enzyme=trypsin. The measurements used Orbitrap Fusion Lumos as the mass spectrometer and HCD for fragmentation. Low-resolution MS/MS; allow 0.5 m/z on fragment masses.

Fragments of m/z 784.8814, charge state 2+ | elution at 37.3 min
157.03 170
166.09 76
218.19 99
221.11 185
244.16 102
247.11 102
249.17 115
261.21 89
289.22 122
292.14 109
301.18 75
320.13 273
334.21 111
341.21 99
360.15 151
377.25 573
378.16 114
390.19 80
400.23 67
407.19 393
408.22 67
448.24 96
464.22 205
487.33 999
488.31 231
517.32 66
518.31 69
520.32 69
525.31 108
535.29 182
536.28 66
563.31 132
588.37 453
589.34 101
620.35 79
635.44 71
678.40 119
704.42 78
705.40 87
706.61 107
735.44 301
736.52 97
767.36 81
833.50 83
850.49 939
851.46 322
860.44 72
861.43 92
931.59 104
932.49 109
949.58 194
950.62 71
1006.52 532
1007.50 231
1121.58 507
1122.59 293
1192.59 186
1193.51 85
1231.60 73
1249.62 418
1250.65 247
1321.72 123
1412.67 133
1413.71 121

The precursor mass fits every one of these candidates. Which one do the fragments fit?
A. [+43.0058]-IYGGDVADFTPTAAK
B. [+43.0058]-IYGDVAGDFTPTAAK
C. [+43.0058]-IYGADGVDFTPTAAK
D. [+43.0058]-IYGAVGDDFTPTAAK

The answer is [+43.0058]-IYGADGVDFTPTAAK, option C. Matched b and y ions: 14 for A, 14 for B, 20 for C and 16 for D.

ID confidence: probable
Fragment annotation:
218.19	y2
289.22	y3
390.19	y4
487.33	y5
588.37	y6
735.44	y7
850.49	y8
949.58	y9
1006.52	y10
1121.58	y11
1192.59	y12
1249.62	y13
1412.67	y14
157.03	b1
320.13	b2
377.25	b3
448.24	b4
563.31	b5
620.35	b6
833.50	y8-NH3
931.59	y9-H2O
932.49	y9-NH3
1231.60	y13-H2O
292.14	a2
535.29	a5
378.16	b3 isotope
488.31	y5 isotope
589.34	y6 isotope
736.52	y7 isotope
851.46	y8 isotope
950.62	y9 isotope
1007.50	y10 isotope
1122.59	y11 isotope
1193.51	y12 isotope
1250.65	y13 isotope
1413.71	y14 isotope